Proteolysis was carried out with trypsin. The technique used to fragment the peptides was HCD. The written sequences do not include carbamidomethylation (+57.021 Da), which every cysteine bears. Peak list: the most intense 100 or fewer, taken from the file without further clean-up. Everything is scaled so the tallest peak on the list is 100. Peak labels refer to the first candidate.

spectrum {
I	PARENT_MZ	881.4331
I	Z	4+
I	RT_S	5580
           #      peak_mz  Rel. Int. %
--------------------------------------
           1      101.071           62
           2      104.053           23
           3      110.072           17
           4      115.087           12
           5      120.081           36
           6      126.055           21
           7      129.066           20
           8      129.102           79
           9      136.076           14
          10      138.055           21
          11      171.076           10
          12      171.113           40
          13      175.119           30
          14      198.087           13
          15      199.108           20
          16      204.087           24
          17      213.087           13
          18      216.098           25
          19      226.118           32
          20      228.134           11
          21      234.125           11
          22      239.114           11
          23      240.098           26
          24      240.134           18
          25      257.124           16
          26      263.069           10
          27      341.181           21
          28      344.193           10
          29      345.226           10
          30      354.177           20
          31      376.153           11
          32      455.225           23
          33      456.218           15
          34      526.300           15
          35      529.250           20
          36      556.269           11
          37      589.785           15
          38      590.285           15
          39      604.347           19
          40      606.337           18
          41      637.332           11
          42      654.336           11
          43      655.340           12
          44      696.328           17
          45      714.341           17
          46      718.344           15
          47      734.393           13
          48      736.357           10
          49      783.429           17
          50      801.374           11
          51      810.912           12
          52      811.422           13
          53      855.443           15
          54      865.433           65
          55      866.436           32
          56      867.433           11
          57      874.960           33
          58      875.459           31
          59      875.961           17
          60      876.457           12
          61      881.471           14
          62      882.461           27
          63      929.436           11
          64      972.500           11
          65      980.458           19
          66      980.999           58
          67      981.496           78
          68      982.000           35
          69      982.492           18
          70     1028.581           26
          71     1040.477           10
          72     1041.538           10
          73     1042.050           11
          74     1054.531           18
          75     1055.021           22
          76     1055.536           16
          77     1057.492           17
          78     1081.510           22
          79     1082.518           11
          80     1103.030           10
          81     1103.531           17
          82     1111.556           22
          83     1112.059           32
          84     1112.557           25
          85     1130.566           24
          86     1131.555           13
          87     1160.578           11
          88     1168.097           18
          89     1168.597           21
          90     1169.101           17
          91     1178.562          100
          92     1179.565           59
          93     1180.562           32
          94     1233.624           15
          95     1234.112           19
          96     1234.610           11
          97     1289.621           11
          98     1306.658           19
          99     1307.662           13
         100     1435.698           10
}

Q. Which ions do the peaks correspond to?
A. y1 +R 175.12, y3 +GL 345.23, y5 +NF 606.34, y6 +Q 734.39, y7 +M 865.43, y8 +D 980.46, y9 +T 1081.51, y10 +P 1178.56, y10^2 589.79, y11 +K 1306.66, y12 +E 1435.70, y14^2 +GK 810.91, y15^2 +K 874.96, y17^2 +PD 981.00, y17^3 654.34, y18^2 +F 1054.53, y19^2 +N 1111.56, y20^2 +L 1168.10, y21^2 +M 1233.62, b2 +TP 199.11, b4 +QQ 455.23, b5 +T 556.27, b7 +SA 714.34, b8 +S 801.37, b9 +Q 929.44, b10 +Q 1057.49, b7-H2O 696.33, a2 171.11, int(SQ-H2O) 198.09, int(PD) 213.09, int(SQ) 216.10, int(PQ) 226.12, int(LN) 228.13, int(QQ) 257.12, int(PDK) 341.18, int(PQQ) 354.18, int(PDKGK) 526.30, int(PDKGKE) 655.34, Imm-Q 101.07, Imm-M 104.05, Imm-F 120.08, y10^2 M+1 590.29, y7 M+1 866.44, y7 M+2 867.43, y15^2 M+1 875.46, y15^2 M+2 875.96, y15^2 M+3 876.46, y17^2 M+1 981.50, y17^2 M+2 982.00, y9 M+1 1082.52, y19^2 M+1 1112.06, y19^2 M+2 1112.56, y20^2 M+1 1168.60, y20^2 M+2 1169.10, y10 M+1 1179.57, y10 M+2 1180.56, y11 M+1 1307.66

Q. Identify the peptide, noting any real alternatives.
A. TPQQTSASQQMLNFPDKGKEKPTDMQNFGLR (98%)